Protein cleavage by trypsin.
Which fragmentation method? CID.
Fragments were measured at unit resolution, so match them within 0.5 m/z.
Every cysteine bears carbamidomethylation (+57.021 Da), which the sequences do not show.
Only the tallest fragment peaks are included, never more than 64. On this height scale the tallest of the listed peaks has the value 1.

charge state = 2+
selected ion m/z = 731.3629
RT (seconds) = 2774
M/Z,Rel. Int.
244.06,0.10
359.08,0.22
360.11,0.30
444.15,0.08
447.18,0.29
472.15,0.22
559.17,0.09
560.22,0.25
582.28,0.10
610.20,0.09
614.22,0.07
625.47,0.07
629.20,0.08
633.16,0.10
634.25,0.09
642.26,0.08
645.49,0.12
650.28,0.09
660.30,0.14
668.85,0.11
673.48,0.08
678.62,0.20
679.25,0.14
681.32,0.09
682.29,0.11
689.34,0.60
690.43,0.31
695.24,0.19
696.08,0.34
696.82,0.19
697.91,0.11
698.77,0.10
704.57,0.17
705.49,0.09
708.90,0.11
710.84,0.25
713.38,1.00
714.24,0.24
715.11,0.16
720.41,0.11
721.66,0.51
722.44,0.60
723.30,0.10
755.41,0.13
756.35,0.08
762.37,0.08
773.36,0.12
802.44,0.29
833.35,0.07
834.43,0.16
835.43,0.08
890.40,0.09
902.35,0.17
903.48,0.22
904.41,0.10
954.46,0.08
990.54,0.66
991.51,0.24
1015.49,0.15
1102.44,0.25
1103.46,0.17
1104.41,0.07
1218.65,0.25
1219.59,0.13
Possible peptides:
  NEDISTIELSGGAR [0.99]
PTMs: none; Calculated monoisotopic mass: 1460.7107 Da; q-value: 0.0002
Annotated peaks:
- 244.06: b2
- 359.08: b3
- 360.11: y4
- 444.15: a4
- 447.18: y5
- 472.15: b4
- 559.17: b5
- 560.22: y6
- 642.26: b6-H2O
- 660.30: b6
- 689.34: y7
- 690.43: y7 iso1
- 722.44: precursor-H2O++
- 755.41: b7-H2O
- 756.35: b7-H2O iso1
- 773.36: b7
- 802.44: y8
- 902.35: b8
- 903.48: y9
- 904.41: y9 iso1
- 990.54: y10
- 991.51: y10 iso1
- 1015.49: b9
- 1102.44: b10
- 1103.46: b10 iso1
- 1218.65: y12
- 1219.59: y12 iso1